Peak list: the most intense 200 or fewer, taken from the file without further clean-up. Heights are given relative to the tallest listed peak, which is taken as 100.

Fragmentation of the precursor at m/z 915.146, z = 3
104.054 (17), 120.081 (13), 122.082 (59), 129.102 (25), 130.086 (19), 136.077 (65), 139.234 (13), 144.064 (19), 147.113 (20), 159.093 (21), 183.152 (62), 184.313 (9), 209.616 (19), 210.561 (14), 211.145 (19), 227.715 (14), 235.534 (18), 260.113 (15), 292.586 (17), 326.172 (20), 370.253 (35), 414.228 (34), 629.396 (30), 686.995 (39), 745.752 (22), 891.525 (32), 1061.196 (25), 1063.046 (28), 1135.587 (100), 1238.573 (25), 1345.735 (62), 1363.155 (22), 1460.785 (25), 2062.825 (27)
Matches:
1. KKDYEVLYMIDPIDEYVIQQLK 45%
2. KKDYEVIYMIDPIDEYVIQQLK 45%
The sequence fits with Ile and with Leu.
Precursor neutral mass: 2742.416 Da
Identified fragments under the best match: imm M (104.054), b2^2 (129.102), y1-NH3 (130.086), imm Y (136.077), y1 (147.113), int(PI) (211.145), int(IDP) (326.172), y5 (629.396), y7 (891.525), y9 (1135.587), y11 (1345.735)

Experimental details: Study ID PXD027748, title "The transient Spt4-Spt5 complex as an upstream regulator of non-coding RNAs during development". The sample material stems from Paramecium tetraurelia. Experimental condition: material: whole-cell extract; time: beginning of sexual cycle (meiosis); medium: WGP medium, then starved; extract: anti-FLAG immunoprecipitate. The digest was prepared with trypsin. Spectrometer: Q Exactive.